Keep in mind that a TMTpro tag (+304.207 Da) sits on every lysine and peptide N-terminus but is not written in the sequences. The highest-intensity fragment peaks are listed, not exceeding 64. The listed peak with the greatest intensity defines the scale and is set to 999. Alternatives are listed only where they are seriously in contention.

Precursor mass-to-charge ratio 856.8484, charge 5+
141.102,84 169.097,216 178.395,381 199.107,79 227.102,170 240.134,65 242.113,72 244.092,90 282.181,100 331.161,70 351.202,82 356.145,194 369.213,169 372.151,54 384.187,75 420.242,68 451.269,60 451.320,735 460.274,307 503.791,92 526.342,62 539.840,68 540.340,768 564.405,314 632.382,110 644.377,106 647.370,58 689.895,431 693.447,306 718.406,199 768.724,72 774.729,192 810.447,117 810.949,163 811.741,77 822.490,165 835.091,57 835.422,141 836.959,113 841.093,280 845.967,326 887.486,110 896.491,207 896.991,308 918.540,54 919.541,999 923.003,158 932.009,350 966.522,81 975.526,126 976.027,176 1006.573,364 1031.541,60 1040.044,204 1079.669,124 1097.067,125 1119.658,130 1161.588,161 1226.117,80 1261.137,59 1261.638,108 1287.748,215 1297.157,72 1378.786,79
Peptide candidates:
1. DVQKPSDGPSATASENEQAAASTAAPALSPEEIK | confident
Modifications: only the fixed ones | Elemental formula: C164[13C]21H302N42[15N]6O66 | Explained intensity: 85% | Bonds covered: 23 of 33 | Species: Saccharomyces cerevisiae
Peaks accounted for:
| m/z | ion |
|---|---|
| 451.32 | y1 |
| 564.41 | y2 |
| 693.45 | y3 |
| 822.49 | y4 |
| 919.54 | y5 |
| 460.27 | y5++ |
| 1006.57 | y6 |
| 503.79 | y6++ |
| 1119.66 | y7 |
| 1287.75 | y9 |
| 644.38 | y9++ |
| 420.24 | b1 |
| 647.37 | b3 |
| 1079.67 | b4 |
| 540.34 | b4++ |
| 632.38 | b6++ |
| 1378.79 | b7 |
| 689.90 | b7++ |
| 718.41 | b8++ |
| 810.45 | b10++ |
| 845.97 | b11++ |
| 896.49 | b12++ |
| 932.01 | b13++ |
| 975.53 | b14++ |
| 1040.04 | b15++ |
| 1097.07 | b16++ |
| 1161.59 | b17++ |
| 1261.14 | b19++ |
| 451.27 | y5-H2O++ |
| 836.96 | b11-H2O++ |
| 887.49 | b12-H2O++ |
| 923.00 | b13-H2O++ |
| 966.52 | b14-H2O++ |
| 1031.54 | b15-NH3++ |
| 141.10 | int(AP-CO) |
| 169.10 | int(AP) |
| 199.11 | int(PE-CO) |
| 227.10 | int(PE) |
| 240.13 | int(AAP) |
| 242.11 | int(GPS) |
| 244.09 | int(EN) |
| 282.18 | int(PAL) |
| 331.16 | int(SATA) |
| 356.15 | int(PEE) |
| 369.21 | int(PALS) |
| 372.15 | int(NEQ) |
| 810.95 | b10++ M+1 |
| 896.99 | b12++ M+1 |
| 976.03 | b14++ M+1 |
| 1261.64 | b19++ M+1 |

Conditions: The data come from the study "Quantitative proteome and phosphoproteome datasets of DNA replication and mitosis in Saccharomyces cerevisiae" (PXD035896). The origin of the sample is Saccharomyces cerevisiae. Peptides were generated by digestion with trypsin. Fragmentation technique: HCD.